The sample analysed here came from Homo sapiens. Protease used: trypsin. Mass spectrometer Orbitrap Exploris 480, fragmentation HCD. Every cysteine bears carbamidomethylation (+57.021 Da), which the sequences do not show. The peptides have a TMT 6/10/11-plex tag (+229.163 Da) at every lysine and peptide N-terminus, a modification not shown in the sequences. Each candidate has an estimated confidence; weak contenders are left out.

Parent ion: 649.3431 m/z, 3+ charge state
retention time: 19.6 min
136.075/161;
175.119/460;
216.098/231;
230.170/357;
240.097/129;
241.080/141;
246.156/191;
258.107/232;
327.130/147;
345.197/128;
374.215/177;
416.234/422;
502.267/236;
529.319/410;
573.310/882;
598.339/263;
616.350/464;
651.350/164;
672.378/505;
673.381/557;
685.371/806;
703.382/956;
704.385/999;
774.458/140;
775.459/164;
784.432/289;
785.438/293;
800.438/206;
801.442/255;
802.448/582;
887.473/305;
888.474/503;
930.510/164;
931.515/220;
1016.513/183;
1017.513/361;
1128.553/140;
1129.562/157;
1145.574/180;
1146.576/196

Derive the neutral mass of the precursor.
Taking the proton mass 1.00728 off the m/z and then multiplying by 3 gives 1945.007 Da.

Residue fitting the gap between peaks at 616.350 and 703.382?
The residue mass of serine (S) is 87.032, which matches the gap of 87.032.

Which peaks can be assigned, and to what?
175.12: y1
216.10: SQ internal
230.17: tag ion
240.10: QE-H2O internal
246.16: y2
258.11: QE internal
345.20: b1
374.22: y3
416.23: b2
529.32: b3
573.31: y5
598.34: b4-H2O
616.35: b4
672.38: y6
685.37: b5-H2O
703.38: b5
774.46: a6
784.43: b6-H2O
785.44: b6-H2O iso1
800.44: y7
802.45: b6
887.47: y8
930.51: b7
1016.51: y9
1129.56: b9-NH3
1146.58: b9

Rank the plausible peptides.
* DALSSVQESQVAQQAR (99%)

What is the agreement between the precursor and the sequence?
The m/z calculates to 649.3429, so the error is +0.4 ppm.

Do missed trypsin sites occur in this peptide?
Count: 0.

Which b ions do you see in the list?
b1, b2, b3, b4, b5, b6, b7 and b9.

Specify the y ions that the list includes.
y1, y2, y3, y5, y6, y7, y8 and y9.